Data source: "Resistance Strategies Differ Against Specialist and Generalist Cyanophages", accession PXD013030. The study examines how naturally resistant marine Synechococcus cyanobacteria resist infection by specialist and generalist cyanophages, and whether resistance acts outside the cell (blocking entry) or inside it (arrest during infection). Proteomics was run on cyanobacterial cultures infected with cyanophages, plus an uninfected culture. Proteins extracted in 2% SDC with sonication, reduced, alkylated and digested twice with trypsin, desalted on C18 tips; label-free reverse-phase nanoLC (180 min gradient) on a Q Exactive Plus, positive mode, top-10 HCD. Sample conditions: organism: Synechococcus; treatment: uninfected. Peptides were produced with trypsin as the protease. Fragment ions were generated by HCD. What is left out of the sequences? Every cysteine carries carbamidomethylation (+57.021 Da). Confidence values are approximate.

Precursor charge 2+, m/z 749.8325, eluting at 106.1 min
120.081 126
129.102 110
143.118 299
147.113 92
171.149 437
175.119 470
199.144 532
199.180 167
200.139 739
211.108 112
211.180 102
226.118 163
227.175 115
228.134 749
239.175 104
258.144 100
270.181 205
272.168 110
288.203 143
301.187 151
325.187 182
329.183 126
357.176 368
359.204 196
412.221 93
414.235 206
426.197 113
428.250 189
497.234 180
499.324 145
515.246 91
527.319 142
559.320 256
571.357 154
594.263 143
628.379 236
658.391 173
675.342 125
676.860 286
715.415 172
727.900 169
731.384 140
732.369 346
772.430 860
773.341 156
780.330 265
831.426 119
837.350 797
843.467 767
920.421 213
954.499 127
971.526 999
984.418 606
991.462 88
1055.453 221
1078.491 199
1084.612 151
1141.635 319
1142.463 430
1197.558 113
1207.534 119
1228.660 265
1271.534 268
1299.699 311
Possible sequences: {"NLESAFGGESM[+15.9949]ANR": "confident, 99%"}
Molecular formula: C60H95N19O24S | Calculated mass: 1497.6518 Da | Error: -0.9 ppm | Intensity explained: 36% | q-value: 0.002 | Termini: one end was not made by the enzyme | Order not fixed by the main ion series: N1-L2, G8-E9, S10-N13
Peak assignments: 120.08 (immonium F) | 175.12 (y_1) | 200.14 (a_2) | 211.11 (b_2-NH3) | 228.13 (b_2) | 329.18 (a_3) | 357.18 (b_3) | 426.20 (b_4-H2O) | 497.23 (b_5-H2O) | 515.25 (b_5) | 594.26 (y_5) | 780.33 (y_7) | 837.35 (y_8) | 920.42 (y_9-CH4SO) | 984.42 (y_9) | 991.46 (y_10-CH4SO) | 1055.45 (y_10) | 1078.49 (y_11-CH4SO) | 1207.53 (y_12-CH4SO) | 1271.53 (y_12)